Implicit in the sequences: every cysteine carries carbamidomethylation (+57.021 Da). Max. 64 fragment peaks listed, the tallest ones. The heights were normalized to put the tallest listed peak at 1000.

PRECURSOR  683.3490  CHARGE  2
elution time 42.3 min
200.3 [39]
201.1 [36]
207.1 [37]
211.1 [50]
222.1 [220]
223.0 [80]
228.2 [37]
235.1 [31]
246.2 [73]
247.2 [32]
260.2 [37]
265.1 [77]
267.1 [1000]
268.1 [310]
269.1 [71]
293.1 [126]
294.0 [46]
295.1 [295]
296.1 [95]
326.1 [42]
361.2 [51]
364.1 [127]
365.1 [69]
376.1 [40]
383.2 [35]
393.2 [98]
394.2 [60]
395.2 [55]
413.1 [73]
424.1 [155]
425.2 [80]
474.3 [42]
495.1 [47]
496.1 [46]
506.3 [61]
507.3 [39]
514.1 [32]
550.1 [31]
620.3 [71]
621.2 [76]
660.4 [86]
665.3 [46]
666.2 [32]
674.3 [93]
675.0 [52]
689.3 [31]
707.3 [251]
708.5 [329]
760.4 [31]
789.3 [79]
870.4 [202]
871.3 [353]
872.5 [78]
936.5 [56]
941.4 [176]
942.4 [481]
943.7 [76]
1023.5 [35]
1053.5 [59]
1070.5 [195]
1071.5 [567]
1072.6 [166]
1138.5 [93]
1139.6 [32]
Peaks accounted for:
| m/z | ion |
|---|---|
| 260.2 | y2 |
| 361.2 | y3 |
| 474.3 | y4 |
| 660.4 | y6 |
| 789.3 | y7 |
| 936.5 | y8 |
| 1023.5 | y9 |
| 1138.5 | y10 |
| 228.2 | b2 |
| 211.1 | b2-17 |
| 326.1 | b3-17 |
| 413.1 | b4-17 |
| 689.3 | b6-17 |
| 760.4 | b7-17 |
| 674.3 | precursor-18^2 |
| 1139.6 | y10 M+1 |
Shortlist: {"QVDSFEADLTIK": "90%"}
PTMs: none; Chemical formula: C60H96N14O22; Theoretical neutral mass: 1364.6824 Da; Cleavages seen: 8 of 11; Protein: Pyridoxal 5'-phosphate synthase subunit PdxT (pdxT, P37528); Taxon: Bacillus subtilis; Neutral mass: 1364.683 Da; Order taken from the database: Q1-V2, A7-D8, I11-K12

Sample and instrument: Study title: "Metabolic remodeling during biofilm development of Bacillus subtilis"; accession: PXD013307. This sample is of Bacillus subtilis subsp. subtilis NCIB 3610 = ATCC 6051 = DSM 10 origin. Recorded for this sample: strain: NCIB 3610; material: pellicle biofilm cells; time: 32 h. The peptides result from digestion with trypsin. Fragmentation method: HCD. The fragment scans are low resolution (about ±0.5 m/z).